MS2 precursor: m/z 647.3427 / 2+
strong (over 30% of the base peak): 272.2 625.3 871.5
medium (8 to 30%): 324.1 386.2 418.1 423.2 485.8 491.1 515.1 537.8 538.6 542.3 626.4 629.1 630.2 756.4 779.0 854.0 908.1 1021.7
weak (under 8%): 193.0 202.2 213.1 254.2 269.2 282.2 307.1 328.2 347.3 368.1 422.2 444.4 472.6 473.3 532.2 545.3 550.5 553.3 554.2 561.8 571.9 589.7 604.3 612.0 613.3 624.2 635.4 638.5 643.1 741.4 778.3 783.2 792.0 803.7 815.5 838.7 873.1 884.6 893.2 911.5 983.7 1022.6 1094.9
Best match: [-17.0265]-QVLVDLQENPR, 99%
Molecular formula: C56H92N16O19
Precursor error: -1.2 ppm
Matched intensity: 48%
Backbone bonds with an ion: 7 of 10
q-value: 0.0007
Neutral mass: 1292.671 Da
Order not fixed by the main ion series: Q1-V2, L6-Q7, P10-R11
Identified fragments: {"272.2": "y2", "386.2": "y3", "515.1": "y4", "756.4": "y6", "871.5": "y7", "485.8": "y8++", "542.3": "y9++", "324.1": "b3", "423.2": "b4", "368.1": "y3-H2O", "625.3": "y5-H2O", "193.0": "b2-H2O", "307.1": "b3-NH3"}

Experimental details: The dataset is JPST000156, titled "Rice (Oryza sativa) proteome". The sample material stems from Oryza sativa. Shotgun proteogenomics of undifferentiated cultured rice cells to build a proteome database that maps peptides to the rice genome and finds novel gene features. Tryptic digests were analysed unfractionated or after strong cation exchange or isoelectric focusing fractionation. Tryptic digests of cultured rice cell proteins, optionally fractionated by SCX or IEF; nanoLC-MS/MS on an LTQ Orbitrap hybrid ion trap-orbitrap. Conditions of this sample: material: undifferentiated cultured cells; extract: tryptic digest; fraction: SCX flow-through. Protein cleavage by trypsin. Instrument and fragmentation method: LTQ Orbitrap, CID. The fragment scans are low resolution (about ±0.5 m/z).